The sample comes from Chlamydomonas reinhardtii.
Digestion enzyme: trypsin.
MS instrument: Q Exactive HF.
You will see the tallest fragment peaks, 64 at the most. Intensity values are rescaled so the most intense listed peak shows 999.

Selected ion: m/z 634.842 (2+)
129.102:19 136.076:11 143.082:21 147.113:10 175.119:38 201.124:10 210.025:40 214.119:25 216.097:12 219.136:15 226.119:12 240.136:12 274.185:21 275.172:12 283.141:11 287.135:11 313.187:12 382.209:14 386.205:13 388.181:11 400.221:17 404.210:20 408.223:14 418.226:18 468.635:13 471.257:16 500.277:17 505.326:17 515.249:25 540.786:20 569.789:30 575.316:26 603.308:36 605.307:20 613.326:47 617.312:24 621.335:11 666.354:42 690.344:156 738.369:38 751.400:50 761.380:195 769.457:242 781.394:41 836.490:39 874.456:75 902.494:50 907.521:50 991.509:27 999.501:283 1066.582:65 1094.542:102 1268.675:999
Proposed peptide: LRFNYGITER (95%)
Mods: none; Formula: C57H89N17O16; Share of listed intensity explained: 51%; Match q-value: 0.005; From protein: Small ribosomal subunit protein uS4c (rps4, P48270)
Fragment matches: 136.076: Y immonium | 175.119: y(1) | 287.135: y(2)-NH3 | 388.181: y(3)-NH3 | 500.277: y(4)-H2O | 569.789: y(9)-NH3 2+ | 575.316: y(5) | 738.369: y(6) | 751.400: b(6) | 999.501: y(8) | 1094.542: b(9) | 1268.675: precursor
Probably co-isolated: AAATGVAAAAGSQLASAQEAGK, 3+, precursor 634.33. Ions: 143.082: b(2) | 147.113: y(1) | 214.119: b(3) | 275.172: y(3) | 471.257: b(6) | 603.308: y(6) | 690.344: y(7) | 761.380: y(8)